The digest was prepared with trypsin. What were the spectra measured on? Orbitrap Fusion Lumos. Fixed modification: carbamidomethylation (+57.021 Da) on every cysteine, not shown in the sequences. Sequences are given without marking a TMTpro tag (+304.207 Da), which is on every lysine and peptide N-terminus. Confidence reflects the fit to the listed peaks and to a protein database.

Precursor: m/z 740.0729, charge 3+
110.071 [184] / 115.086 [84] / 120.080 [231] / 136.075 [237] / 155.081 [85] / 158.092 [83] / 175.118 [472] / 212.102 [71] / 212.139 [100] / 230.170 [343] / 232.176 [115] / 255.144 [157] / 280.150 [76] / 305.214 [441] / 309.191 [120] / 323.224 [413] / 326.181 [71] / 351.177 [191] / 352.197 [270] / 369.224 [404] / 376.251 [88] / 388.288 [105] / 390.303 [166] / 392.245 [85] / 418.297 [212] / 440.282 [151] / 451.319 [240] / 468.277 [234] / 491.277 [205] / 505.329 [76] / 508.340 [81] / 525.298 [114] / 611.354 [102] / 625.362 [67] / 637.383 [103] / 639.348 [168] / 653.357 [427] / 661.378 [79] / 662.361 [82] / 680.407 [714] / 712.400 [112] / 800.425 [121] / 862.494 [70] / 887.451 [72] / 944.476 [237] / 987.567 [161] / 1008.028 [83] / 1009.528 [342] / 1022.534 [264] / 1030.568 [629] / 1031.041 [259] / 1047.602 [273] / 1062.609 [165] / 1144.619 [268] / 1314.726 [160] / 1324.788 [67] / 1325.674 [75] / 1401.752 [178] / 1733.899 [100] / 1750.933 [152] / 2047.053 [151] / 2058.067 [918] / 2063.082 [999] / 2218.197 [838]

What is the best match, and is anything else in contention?
YGQFSGLNPGGRPITPPR [0.99]

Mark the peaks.
120.080 [imm F]; 136.075 [imm Y]; 155.081 [internal PG]; 158.092 [y1-NH3]; 175.118 [y1]; 212.102 [internal NP]; 255.144 [y2-NH3]; 305.214 [cleaved tag]; 352.197 [y3-NH3]; 369.224 [y3]; 440.282 [a1]; 468.277 [b1]; 525.298 [b2]; 625.362 [a3]; 653.357 [b3]; 680.407 [y6]; 800.425 [b4]; 887.451 [b5]; 944.476 [b6]; 1030.568 [y10-NH3]; 1047.602 [y10]; 1144.619 [y11-NH3]; 1314.726 [y13-NH3]; 1325.674 [b10]; 1401.752 [y14-NH3]; 1733.899 [y17-NH3]; 1750.933 [y17]; 2218.197 [p]

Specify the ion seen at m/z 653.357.
The identity of the m/z 653.357 peak is b3: the first 3 residues (YGQ), charge 1+.

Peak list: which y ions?
y1, y3, y6, y10 and y17.